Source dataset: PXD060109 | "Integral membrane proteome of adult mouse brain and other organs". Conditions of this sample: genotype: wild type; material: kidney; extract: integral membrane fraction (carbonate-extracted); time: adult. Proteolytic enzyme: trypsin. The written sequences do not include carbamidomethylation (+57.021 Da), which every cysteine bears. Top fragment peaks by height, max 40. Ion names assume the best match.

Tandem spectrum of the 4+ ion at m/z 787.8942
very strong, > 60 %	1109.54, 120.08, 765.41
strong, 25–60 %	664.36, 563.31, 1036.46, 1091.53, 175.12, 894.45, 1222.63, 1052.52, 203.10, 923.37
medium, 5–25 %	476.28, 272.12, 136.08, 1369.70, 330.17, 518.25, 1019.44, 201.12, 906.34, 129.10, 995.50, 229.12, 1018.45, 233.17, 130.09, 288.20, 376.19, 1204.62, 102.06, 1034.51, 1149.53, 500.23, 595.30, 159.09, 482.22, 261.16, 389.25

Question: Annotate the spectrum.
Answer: y1 at 175.12, y2 at 288.20, y3 at 389.25, y4 at 476.28, y5 at 563.31, y6 at 664.36, y7 at 765.41, y8 at 894.45, y9 at 995.50, y10 at 1052.52, y11 at 1109.54, y12 at 1222.63, y13 at 1369.70, b2 at 203.10, b8 at 923.37, b9 at 1036.46, b10 at 1149.53, y10-H2O at 1034.51, y10-NH3++ at 518.25, y11-H2O at 1091.53, y12-H2O at 1204.62, b3-H2O at 272.12, b8-NH3 at 906.34, b9-H2O at 1018.45, b9-NH3 at 1019.44, int(IS) at 201.12, int(LD) at 229.12, int(LF-CO) at 233.17, int(LF) at 261.16, int(TLD) at 330.17, int(DLF) at 376.19, imm E at 102.06, imm F at 120.08

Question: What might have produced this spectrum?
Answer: TTSFNEENLISTTLDLFLGGTETTSSTLR, very high

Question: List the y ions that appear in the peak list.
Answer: y1, y2, y3, y4, y5, y6, y7, y8, y9, y10, y11, y12 and y13.

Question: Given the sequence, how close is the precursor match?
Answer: Calc. m/z 787.8938, error +0.6 ppm.

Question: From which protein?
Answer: Cytochrome P450 2J5 (Cyp2j5, O54749), residues 292 to 320.

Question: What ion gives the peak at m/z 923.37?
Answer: m/z 923.37 is identified as b8, representing the first 8 residues (TTSFNEEN), charge 1+.